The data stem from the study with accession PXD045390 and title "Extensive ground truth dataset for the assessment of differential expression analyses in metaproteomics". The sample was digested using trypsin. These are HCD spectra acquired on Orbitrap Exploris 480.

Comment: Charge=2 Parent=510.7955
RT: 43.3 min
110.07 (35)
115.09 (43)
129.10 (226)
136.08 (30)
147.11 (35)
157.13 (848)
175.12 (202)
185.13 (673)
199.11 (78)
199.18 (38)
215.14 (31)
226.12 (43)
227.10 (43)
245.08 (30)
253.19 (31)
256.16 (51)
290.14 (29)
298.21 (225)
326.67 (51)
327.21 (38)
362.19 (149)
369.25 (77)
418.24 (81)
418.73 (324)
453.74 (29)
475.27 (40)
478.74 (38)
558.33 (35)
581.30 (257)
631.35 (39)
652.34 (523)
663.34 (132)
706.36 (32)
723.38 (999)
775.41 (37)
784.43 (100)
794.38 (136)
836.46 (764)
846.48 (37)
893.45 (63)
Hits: {"AIIAAYKDR": "firm, 99%"}
Modifications: none | Monoisotopic mass: 1019.5764 Da | Explained intensity: 81% | Cleavages seen: 8 of 8 | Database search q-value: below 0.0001 | Order not fixed by the main ion series: none
Ion assignments: [(175.12, "y1"), (290.14, "y2"), (418.24, "y3"), (581.30, "y4"), (652.34, "y5"), (326.67, "y5 2+"), (723.38, "y6"), (362.19, "y6 2+"), (836.46, "y7"), (418.73, "y7 2+"), (475.27, "y8 2+"), (185.13, "b2"), (298.21, "b3"), (369.25, "b4"), (846.48, "b8"), (706.36, "y6-NH3"), (157.13, "a2"), (256.16, "int. IAA"), (136.08, "imm Y")]